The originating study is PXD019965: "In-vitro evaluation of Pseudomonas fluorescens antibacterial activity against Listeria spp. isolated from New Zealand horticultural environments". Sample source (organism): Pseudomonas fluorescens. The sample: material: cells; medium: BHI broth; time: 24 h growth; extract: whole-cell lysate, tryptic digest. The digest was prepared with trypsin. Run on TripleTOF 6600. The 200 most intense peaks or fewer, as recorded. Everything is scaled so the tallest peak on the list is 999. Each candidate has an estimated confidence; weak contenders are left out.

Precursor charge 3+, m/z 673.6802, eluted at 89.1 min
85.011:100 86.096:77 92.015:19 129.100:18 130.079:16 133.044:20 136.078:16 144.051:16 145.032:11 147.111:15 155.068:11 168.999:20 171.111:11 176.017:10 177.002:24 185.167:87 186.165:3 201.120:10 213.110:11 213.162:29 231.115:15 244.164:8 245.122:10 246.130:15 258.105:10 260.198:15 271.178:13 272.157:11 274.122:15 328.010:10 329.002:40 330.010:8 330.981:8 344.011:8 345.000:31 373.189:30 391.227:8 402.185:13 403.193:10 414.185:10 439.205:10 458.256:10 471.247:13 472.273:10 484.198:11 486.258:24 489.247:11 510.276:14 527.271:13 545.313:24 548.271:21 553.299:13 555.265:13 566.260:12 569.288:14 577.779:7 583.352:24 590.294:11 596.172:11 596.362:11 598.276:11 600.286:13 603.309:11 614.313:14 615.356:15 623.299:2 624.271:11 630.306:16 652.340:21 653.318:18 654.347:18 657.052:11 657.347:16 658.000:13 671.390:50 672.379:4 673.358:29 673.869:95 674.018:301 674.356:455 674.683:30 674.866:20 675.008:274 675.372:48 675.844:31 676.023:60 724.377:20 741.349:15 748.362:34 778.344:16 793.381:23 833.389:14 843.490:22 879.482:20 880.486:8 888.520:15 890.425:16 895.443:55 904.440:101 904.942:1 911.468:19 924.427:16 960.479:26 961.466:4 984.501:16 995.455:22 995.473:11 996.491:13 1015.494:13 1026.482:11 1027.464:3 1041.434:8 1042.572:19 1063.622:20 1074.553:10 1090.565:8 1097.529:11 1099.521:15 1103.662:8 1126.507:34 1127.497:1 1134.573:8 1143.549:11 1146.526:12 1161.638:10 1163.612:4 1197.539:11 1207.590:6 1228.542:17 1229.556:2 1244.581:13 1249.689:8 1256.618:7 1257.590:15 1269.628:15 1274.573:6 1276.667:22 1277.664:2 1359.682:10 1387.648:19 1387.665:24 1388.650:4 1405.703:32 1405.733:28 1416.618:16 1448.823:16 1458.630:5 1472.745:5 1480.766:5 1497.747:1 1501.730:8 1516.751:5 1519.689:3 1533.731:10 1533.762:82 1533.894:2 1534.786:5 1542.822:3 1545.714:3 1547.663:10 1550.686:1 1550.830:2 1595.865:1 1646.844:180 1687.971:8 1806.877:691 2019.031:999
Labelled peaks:
y1 +K 147.11
y2 +L 260.20
y7 888.52
y10 +SAD 1161.64
y11 +D 1276.67
y12 +E 1405.70
y13 +Q 1533.76
y14 +L 1646.84
y15 +C[+57.0215] 1806.88
y16^2+ +L 960.48
b2 +VL 213.16
b3 +C[+57.0215] 373.19
y5-H2O 615.36
y12-H2O 1387.67
y13-NH3 1516.75
y15-NH3^2+ 895.44
a2 185.17
prec 2019.03
int. C[+57.0215]LQ 402.19
immonium L/I 86.10
immonium C(cam) 133.04
y11 iso1 1277.66
Best hit: VLC[+57.0215]LQEDSADRVIEMLK (confident, 99%)
Chemical formula: C85H147N23O29S2; Matched intensity: 43%; Bonds covered: 10 of 16; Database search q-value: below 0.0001; Measured neutral mass: 2018.019 Da